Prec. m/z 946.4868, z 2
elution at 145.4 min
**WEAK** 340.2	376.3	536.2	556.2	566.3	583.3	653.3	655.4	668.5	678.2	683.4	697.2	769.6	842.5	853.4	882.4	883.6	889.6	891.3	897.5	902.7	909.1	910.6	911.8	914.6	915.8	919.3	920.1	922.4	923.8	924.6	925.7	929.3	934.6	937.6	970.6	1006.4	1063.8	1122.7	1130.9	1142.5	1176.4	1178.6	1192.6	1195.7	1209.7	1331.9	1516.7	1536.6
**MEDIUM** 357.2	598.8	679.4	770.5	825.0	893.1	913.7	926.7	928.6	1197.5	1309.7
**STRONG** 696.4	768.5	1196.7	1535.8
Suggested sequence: NEIPEIPESISFC[+57.0215]K[+229.1629]
Confidence: 0.99
Elemental formula: C81[13C]4H135N18[15N]O27S | Calculated monoisotopic mass: 1890.9600 Da | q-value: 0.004 | Source protein: Leucine-rich repeat-containing protein 1 (LRRC1, Q9BTT6) | Location: 92-105 | Neutral mass: 1890.959 Da | Order not shown by the fragments: N1-E2, P4-E5, P7-E8
Peaks accounted for: 340.2 b3-NH3 | 357.2 b3 | 376.3 y1 | 536.2 y2 | 566.3 b5-NH3 | 583.3 b5 | 655.4 y9^2 | 668.5 a6 | 679.4 b6-NH3 | 683.4 y3 | 696.4 b6 | 697.2 b6 iso1 | 768.5 y11^2 | 770.5 y4 | 825.0 y12^2 | 883.6 y5 | 922.4 b8 | 937.6 precursor-H2O^2 | 970.6 y6 | 1122.7 b10 | 1178.6 y8-H2O | 1192.6 b11-NH3 | 1196.7 y8 | 1197.5 y8 iso1 | 1209.7 b11 | 1309.7 y9 | 1516.7 b13 | 1535.8 y11

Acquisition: The sample analysed here came from Homo sapiens. Digestion protease: trypsin. The instrument was Orbitrap Fusion Lumos, and the fragmentation method was CID. MS2 resolution: low (0.5 m/z tolerance).